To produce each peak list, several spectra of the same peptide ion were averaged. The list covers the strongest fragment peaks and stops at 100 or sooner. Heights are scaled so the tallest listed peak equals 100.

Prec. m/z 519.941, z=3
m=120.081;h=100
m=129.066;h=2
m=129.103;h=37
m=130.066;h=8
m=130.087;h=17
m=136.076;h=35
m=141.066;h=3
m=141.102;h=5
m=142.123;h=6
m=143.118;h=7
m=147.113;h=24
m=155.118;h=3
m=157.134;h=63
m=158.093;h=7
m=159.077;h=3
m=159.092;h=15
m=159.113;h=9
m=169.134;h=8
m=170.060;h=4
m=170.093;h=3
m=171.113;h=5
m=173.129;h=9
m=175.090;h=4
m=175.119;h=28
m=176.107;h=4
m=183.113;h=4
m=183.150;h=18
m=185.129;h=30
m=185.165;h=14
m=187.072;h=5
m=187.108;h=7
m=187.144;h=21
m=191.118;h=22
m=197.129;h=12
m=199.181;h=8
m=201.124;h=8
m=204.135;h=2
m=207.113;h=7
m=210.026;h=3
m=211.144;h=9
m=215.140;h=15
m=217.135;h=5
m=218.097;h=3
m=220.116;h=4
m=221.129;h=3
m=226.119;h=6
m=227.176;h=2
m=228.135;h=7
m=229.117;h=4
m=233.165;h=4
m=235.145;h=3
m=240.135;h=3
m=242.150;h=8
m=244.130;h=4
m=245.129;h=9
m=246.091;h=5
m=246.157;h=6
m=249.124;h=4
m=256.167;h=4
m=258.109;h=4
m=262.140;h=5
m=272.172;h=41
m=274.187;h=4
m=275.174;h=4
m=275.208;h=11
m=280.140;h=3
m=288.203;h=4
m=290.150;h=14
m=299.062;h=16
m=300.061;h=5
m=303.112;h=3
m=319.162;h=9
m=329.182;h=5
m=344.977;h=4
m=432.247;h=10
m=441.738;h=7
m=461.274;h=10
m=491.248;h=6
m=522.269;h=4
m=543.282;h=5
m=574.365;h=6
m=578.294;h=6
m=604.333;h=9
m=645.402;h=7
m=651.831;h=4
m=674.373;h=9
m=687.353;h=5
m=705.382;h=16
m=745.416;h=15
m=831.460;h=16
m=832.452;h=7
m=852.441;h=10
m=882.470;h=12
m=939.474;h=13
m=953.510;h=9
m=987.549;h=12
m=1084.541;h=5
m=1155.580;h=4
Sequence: ALAFAMAHALELGDK
Conf.: very high
Not ruled out: none found
Modifications: none; Elemental formula: C70H112N18O20S; Theoretical neutral mass: 1556.8021 Da; Stretches of unproven order: A1-L2, L10-E11
Interpreted peaks: y1 = 147.113 | y2 = 262.140 | y3 = 319.162 | y4 = 432.247 | y6 = 674.373 | y7 = 745.416 | y8 = 882.470 | y8++ = 441.738 | y9 = 953.510 | y10 = 1084.541 | y11 = 1155.580 | y11++ = 578.294 | y12++ = 651.831 | y13++ = 687.353 | b2 = 185.129 | b3 = 256.167 | y1-H2O = 129.103 | y1-NH3 = 130.087 | y2-H2O = 244.130 | y5-H2O = 543.282 | a2 = 157.134 | internal AHA = 280.140 | internal AFA = 290.150 | immonium F = 120.081

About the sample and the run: Sample organism: Escherichia coli. Fragmentation mode: HCD.